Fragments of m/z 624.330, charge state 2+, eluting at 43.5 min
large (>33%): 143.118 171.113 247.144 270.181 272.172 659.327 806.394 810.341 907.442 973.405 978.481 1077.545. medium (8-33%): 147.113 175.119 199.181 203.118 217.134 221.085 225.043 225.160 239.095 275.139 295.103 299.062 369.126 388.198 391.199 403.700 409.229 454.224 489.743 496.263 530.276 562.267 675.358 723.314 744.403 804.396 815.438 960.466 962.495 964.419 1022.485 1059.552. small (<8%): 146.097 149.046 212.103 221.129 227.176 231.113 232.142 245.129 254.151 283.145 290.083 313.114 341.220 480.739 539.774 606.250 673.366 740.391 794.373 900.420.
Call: GIVATFYSHPR
P(correct): 0.99
Alternatives: none found
Mods: none | Matched intensity: 54% | Bonds covered: 9 of 10 | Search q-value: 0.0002 | Protein match: Phosphatidylinositol-glycan-specific phospholipase D (Gpld1, O70362) | Order not shown by the fragments: G1-I2
Annotation: a2 143.118 | b2 171.113 | y1 175.119 | b3 270.181 | y2 272.172 | b4 341.220 | y6(2+) 403.700 | y3 409.229 | y7(2+) 454.224 | y8-H2O(2+) 480.739 | y8(2+) 489.743 | y4 496.263 | y9-H2O(2+) 530.276 | y5 659.327 | y6 806.394 | y7 907.442 | y8-H2O 960.466 | y8 978.481 | y9 1077.545

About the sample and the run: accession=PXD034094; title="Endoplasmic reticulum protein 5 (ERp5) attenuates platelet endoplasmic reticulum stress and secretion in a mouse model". Sample source (organism): Mus musculus. Sample details: genotype: wild type; material: platelet releasate; treatment: thrombin 0.5 U/ml; time: 5 min; sex: male. Enzyme: trypsin. MS instrument: Q Exactive HF | fragmentation: HCD.